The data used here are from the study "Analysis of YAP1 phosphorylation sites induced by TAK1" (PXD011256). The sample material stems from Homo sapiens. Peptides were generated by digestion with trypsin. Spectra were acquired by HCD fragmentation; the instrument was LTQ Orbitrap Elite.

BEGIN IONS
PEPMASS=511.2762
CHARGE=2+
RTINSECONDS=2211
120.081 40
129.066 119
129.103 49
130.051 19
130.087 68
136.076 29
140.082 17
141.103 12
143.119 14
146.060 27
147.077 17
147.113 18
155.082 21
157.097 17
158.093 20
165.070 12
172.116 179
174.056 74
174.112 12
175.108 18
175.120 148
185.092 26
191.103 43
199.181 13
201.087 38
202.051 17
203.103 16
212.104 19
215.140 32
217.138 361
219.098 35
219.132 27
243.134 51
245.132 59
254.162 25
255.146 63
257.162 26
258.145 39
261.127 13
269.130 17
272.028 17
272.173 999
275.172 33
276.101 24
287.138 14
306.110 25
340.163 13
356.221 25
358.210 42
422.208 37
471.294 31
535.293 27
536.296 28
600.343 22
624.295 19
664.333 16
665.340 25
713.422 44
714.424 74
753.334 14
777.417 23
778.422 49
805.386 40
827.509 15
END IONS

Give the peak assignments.
129.10 y1-H2O
130.09 y1-NH3
147.11 y1
217.14 a2
245.13 b2
257.16 y2-H2O
258.15 y2-NH3
275.17 y2
356.22 internal-ILE
358.21 y3-CH4SO
422.21 y3
471.29 y4-CH4SO
535.29 y4
600.34 b5
664.33 y5
713.42 y6-CH4SO
777.42 y6

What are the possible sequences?
MILEIM[Oxidation]QK, probability 0.99

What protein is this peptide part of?
Insulin-like growth factor 2 mRNA-binding protein 2 (IGF2BP2, Q9Y6M1), residues 257 to 264.

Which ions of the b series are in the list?
b2 and b5.

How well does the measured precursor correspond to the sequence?
Calculated m/z: 511.2747; error: +3.0 ppm.

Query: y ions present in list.
y1, y2, y3, y4, y5 and y6.